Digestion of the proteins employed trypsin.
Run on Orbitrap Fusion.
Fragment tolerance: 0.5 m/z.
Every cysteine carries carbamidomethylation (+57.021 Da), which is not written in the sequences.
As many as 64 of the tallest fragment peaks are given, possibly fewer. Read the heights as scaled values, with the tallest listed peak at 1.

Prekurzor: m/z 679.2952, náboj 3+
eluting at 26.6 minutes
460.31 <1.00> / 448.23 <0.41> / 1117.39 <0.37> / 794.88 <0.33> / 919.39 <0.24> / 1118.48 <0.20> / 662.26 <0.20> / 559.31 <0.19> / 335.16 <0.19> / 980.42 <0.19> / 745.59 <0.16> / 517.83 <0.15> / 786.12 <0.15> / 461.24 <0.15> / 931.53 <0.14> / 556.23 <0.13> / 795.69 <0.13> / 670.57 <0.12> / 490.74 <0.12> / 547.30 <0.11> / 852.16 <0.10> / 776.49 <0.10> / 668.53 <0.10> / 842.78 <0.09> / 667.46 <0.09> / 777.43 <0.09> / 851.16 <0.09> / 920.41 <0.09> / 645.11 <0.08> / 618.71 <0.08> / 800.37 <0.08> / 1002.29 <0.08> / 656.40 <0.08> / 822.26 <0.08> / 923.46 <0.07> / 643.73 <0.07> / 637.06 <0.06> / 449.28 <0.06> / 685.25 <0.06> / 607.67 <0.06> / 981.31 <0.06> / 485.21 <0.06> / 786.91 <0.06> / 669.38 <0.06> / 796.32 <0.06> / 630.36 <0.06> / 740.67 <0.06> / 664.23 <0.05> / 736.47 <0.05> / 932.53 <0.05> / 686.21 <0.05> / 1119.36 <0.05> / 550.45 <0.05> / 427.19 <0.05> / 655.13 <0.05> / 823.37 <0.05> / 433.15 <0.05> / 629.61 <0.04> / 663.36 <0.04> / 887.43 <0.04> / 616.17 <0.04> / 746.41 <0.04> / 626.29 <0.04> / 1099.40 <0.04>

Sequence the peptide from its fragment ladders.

Precursor m/z 679.2952 at 3+ works out to 2034.864 Da neutral mass.

From the C-terminus, the y series, with water plus one proton (19.018) as its origin:
y2 335.16: +316.14 = a gap that fits C(+57.02) + R (order open)
y3 448.23: +113.07 = L/I
y4 547.30: +99.07 = V
y5 662.26: +114.96 = D
y6 822.26: +160.00 = C(+57.02)
y7 919.39: +97.13 = P
Step from the last y ion to MH+: 1116.48 = an open gap

b series, reading in from the N-terminus, initial value a proton (1.007):
b ion 485.21: +484.20 = an open gap
b ion 556.23: +71.02 = A
b ion 685.25: +129.02 = E
b ion 800.37: +115.12 = D
b ion 887.43: +87.06 = S
b ion 1117.39: +229.96 = a gap that fits D + D, or E + T, or M + V (order open)

These steps get as far as <gap 484.20>AEDS<gap 229.96>PCDVL<gap 316.14>, leaving the gaps open. L is written for L/I.

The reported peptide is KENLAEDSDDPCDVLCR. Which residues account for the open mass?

484.20: KENL, 484.265 by calculation
229.96: DD, 230.054 by calculation
316.14: C[Carbamidomethyl]R, 316.132 by calculation
The whole peptide comes to 2034.862 Da, against 2034.864 measured.

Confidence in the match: secure
Fragment assignments:
335.16	y2
448.23	y3
449.28	y3 isotope
460.31	y7++
485.21	b4
517.83	y8++
547.30	y4
556.23	b5
559.31	b10++
607.67	b11++
618.71	y10++
662.26	y5
663.36	y5 isotope
667.46	y11-H2O++ or b6-H2O
685.25	b6
740.67	y12++
745.59	b13++
776.49	y13++
794.88	b14++
800.37	b7
822.26	y6
823.37	y6 isotope
851.16	b15++
887.43	b8
919.39	y7
920.41	y7 isotope
931.53	b16++
1099.40	b10-H2O
1117.39	b10
1118.48	b10 isotope